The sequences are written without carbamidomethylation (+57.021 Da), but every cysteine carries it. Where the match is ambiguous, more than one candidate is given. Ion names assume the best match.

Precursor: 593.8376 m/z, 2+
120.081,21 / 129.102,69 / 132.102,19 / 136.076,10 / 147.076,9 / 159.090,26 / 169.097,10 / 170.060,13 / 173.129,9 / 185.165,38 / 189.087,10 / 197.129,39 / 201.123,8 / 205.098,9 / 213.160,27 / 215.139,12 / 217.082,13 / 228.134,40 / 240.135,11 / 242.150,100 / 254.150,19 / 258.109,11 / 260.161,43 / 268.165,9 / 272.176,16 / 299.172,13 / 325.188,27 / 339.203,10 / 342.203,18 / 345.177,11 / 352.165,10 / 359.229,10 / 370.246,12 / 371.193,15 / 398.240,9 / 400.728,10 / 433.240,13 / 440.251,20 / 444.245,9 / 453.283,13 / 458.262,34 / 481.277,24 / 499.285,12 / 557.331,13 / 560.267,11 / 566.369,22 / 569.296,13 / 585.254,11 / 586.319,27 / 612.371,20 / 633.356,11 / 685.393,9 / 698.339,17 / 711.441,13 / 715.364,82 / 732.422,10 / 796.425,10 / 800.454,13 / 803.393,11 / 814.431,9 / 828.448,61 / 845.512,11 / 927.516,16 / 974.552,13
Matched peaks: {"y1 +L": 132.102, "y2 +Q": 260.161, "y3 +V": 359.229, "b2 +SE": 217.082, "b3 +K": 345.177, "b4 +I": 458.262, "b5 +Q": 586.319, "b6 +E": 715.364, "b7 +I": 828.448, "b8 +V": 927.516, "y2-H2O": 242.150, "y3-NH3": 342.203, "b4-H2O": 440.251, "b5-NH3": 569.296, "b6-NH3": 698.339, "a2": 189.087, "a7": 800.454, "internal KIQ": 370.246, "internal IQE": 371.193, "internal EKIQ": 499.285}
Rank 1: SEKIQEIVQL
Confidence in the match: 99%
Competing matches: none
Precursor error: +0.1 ppm | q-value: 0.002 | Source protein: 2-hydroxyacyl-CoA lyase 2 (T26C12.1, O61856) | Position in protein: 274-283 | Neutral mass: 1185.661 Da | Termini: one end was not made by the enzyme

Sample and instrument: Sampled organism(s): Caenorhabditis elegans. Proteins were cut into peptides with chymotrypsin.